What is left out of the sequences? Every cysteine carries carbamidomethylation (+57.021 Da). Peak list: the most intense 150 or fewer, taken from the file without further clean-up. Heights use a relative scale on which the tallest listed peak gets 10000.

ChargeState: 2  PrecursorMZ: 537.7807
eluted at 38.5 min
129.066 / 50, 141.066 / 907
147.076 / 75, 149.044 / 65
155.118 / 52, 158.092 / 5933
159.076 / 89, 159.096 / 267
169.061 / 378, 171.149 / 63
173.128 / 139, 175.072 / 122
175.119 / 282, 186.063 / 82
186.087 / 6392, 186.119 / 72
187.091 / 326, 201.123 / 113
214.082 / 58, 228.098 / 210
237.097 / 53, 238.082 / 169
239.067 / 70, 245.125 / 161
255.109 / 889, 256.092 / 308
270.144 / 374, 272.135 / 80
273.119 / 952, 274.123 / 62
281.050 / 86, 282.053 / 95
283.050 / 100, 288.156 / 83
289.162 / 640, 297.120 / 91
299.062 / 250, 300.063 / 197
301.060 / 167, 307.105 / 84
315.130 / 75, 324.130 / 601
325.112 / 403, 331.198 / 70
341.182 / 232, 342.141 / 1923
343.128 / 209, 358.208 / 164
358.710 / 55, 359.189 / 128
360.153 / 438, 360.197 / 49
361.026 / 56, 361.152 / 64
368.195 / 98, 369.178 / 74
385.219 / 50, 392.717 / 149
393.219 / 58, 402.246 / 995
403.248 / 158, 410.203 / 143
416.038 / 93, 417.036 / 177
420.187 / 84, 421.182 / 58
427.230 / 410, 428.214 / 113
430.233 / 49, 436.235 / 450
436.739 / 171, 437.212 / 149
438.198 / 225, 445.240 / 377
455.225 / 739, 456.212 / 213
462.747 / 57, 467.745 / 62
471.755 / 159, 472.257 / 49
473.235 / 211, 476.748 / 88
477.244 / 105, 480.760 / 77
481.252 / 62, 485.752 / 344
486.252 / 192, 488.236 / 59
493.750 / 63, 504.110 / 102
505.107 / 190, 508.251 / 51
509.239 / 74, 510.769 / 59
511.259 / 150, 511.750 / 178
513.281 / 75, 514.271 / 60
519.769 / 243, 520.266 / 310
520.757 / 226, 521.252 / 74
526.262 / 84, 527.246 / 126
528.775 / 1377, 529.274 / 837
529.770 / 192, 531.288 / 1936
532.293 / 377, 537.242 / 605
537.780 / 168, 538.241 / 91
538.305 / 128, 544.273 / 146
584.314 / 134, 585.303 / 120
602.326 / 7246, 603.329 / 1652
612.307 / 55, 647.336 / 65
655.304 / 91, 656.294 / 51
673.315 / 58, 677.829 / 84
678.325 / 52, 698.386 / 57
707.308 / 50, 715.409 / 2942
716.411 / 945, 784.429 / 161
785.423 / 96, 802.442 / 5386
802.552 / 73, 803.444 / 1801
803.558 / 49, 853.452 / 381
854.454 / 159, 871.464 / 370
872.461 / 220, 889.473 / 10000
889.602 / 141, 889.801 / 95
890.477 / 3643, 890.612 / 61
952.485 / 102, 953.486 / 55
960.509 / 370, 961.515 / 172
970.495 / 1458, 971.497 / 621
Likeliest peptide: NASSIAEINR
Estimated confidence: 0.99
Mods: none; Elemental formula: C43H75N15O17; Share of listed intensity explained: 84%; Source protein: U2 small nuclear ribonucleoprotein A' (lea1, Q9USX8); Position in protein: 218-227; Taxon: Schizosaccharomyces pombe; Neutral mass: 1073.547 Da
Ion assignments: 889.473 y8, 602.326 y5, 186.087 b2, 158.092 a2, 802.442 y7, 890.477 y8 iso1, 715.409 y6, 531.288 y4, 342.141 b4-H2O, 803.444 y7 iso1, 603.329 y5 iso1, 528.775 parent-H2O++, 402.246 y3, 273.119 b3, 716.411 y6 iso1, 141.066 int(AS-H2O), 255.109 b3-H2O, 529.274 parent-H2O++ iso1, 455.225 b5-H2O, 289.162 y2, 436.235 y8-H2O++, 360.153 b4, 169.061 b2-NH3, 445.240 y8++, 532.293 y4 iso1, 270.144 int(SSI-H2O), 871.464 y8-H2O, 960.509 y9, 187.091 b2 iso1, 256.092 b3-NH3, 175.119 y1, 159.096 a2 iso1, 872.461 y8-H2O iso1, 456.212 b5-NH3, 473.235 b5, 343.128 b4-NH3, 961.515 y9 iso1, 436.739 y8-H2O++ iso1, 537.780 parent++, 358.208 y6++, 784.429 y7-H2O, 245.125 a3, 471.755 y9-H2O++, 403.248 y3 iso1, 392.717 y7-H2O++, 544.273 b6, 173.128 int(SI-CO), 584.314 y5-H2O, 359.189 int(ASSI), 527.246 b6-NH3, 175.072 int(SS), 585.303 y5-NH3, 428.214 int(AEIN), 201.123 int(SI), 785.423 y7-NH3, 655.304 b7-H2O, 159.076 int(AS), 526.262 b6-H2O, 288.156 int(SSI), 272.135 y2-NH3, 480.760 y9++, 147.076 int(SS-CO), 513.281 y4-H2O, 274.123 b3 iso1, 393.219 y7-H2O++ iso1, 673.315 b7, 698.386 y6-NH3, 358.710 y6++ iso1, 656.294 b7-NH3, 385.219 y3-NH3, 472.257 y9-H2O++ iso1

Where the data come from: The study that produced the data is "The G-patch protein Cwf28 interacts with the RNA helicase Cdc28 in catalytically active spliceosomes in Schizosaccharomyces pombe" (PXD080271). Taxonomy: Schizosaccharomyces pombe. The sample: strain: h- cwf28-TAP::KanMX4; genotype: Cwf28 C-terminally TAP-tagged; material: tandem affinity purification eluate from cells; treatment: bait: Cwf28-TAP; medium: YE + 5S, 32 °C; extract: tandem affinity purification, tryptic digest. Digestion protease: trypsin. Instrument used: LTQ Orbitrap Elite. Fragmentation used: HCD.